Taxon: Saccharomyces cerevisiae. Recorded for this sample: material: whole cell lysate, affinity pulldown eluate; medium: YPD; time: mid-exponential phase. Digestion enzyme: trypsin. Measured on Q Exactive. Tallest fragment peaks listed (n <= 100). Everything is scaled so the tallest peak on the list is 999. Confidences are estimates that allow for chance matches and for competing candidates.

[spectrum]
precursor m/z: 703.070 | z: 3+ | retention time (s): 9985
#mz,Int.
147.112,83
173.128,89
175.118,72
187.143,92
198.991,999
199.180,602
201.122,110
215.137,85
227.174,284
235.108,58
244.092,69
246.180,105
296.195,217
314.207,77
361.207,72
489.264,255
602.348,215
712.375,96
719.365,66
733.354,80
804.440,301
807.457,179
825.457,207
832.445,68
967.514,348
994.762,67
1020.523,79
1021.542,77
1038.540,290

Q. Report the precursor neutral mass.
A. 2106.188 Da = 3 × (m/z − 1.00728).

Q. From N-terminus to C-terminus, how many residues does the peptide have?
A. Residues: 19.

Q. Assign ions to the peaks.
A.
y1: 147.112
internal IS-CO: 173.128
internal TL-CO: 187.143
a2: 199.180
internal IS: 201.122
internal TL: 215.137
b2: 227.174
internal AY: 235.108
internal QD: 244.092
y2: 246.180
b3-H2O: 296.195
b3: 314.207
y3: 361.207
y4: 489.264
y5: 602.348
y7: 804.440
y15-NH3++: 832.445
y9-H2O: 1020.523
y9: 1038.540

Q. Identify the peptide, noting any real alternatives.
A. LISLIDSTLLAYTTIQDVK
Match confidence: 0.99

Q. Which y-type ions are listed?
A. y1, y2, y3, y4, y5, y7 and y9.